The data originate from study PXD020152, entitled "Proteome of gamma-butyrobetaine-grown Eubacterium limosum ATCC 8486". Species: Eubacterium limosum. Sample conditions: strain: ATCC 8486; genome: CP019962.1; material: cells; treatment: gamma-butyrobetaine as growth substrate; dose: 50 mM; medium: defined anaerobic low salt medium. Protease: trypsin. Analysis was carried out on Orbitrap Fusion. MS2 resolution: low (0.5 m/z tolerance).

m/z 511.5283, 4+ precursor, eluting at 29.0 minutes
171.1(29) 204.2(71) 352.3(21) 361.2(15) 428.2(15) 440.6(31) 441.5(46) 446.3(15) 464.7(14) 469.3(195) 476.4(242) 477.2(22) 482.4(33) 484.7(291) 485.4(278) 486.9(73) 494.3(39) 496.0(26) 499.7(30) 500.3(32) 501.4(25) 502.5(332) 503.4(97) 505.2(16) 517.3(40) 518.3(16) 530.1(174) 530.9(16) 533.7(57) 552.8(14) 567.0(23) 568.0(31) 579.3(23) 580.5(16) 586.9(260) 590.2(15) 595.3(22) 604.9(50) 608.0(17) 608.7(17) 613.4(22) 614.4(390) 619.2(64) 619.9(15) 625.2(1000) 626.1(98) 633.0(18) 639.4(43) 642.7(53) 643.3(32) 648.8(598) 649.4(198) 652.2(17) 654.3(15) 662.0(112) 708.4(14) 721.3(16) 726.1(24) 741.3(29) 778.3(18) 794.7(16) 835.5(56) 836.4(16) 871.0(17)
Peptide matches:
  VADGIHKPEELISHALEGK - secure
PTMs: none; Chemical formula: C90H147N25O29; Monoisotopic mass: 2042.0797 Da; Share of listed intensity explained: 50%; Cleavages seen: 9 of 18; Observed mass: 2042.084 Da
Assigned peaks:
y17+++ 625.2
y18+++ 648.8
b17+++ 614.4
y9++ or y13+++ 484.7
y14+++ or b10-H2O++ 530.1
y12++ 662.0
y2+ 204.2
y5+ 517.3
y5-NH3+ 500.3
y7+ 741.3
b2+ 171.1
y13++ 726.1
b11++ 595.3
y11++ 613.4
y5+ isotope 518.3